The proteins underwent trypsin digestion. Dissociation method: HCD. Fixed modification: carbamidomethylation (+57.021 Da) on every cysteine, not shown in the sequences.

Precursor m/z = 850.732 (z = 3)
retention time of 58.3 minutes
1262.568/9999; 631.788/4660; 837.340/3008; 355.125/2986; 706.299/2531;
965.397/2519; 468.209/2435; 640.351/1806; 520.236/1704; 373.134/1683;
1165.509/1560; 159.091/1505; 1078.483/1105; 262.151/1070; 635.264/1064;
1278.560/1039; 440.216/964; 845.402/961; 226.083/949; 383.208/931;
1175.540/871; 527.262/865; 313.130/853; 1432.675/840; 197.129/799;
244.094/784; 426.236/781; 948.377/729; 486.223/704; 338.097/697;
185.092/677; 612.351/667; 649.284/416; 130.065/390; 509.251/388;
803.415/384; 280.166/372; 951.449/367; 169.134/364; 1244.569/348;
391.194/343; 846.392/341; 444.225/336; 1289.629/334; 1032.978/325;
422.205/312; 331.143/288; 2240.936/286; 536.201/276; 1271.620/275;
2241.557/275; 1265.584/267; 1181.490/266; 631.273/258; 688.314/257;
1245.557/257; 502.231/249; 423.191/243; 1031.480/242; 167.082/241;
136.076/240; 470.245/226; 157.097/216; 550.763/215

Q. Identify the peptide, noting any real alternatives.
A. ENEIYPVWSGLPSLQMADEESR, 0.99

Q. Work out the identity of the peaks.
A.
* 136.076 = Imm-Y
* 157.097 = int PS-CO
* 159.091 = Imm-W
* 167.082 = int PS-H2O
* 169.134 = int PV-CO
* 185.092 = int PS
* 197.129 = int PV
* 226.083 = b_2-H2O
* 244.094 = b_2
* 262.151 = y_2
* 313.130 = int WSG-H2O
* 331.143 = int WSG
* 355.125 = b_3-H2O
* 373.134 = b_3
* 383.208 = int PVW
* 391.194 = y_3
* 426.236 = int PSLQ
* 444.225 = int WSGL
* 468.209 = b_4-H2O
* 486.223 = b_4
* 502.231 = y_4-H2O
* 520.236 = y_4
* 527.262 = int PVWSG
* 631.273 = b_5-H2O
* 631.788 = y_11²⁺
* 635.264 = y_5
* 649.284 = b_5
* 706.299 = y_6
* 837.340 = y_7
* 845.402 = b_7
* 948.377 = y_8-NH3
* 951.449 = y_17²⁺
* 965.397 = y_8
* 1031.480 = b_8
* 1032.978 = y_18²⁺
* 1078.483 = y_9
* 1165.509 = y_10
* 1175.540 = b_10
* 1244.569 = y_11-H2O
* 1262.568 = y_11
* 1432.675 = y_13

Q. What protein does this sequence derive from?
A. Prolactin (PRL, P01236), residues 171 to 192.

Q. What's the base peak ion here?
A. The ion observed at m/z 1262.568 is y_11. It represents the last 11 residues (PSLQMADEESR), charge 1+.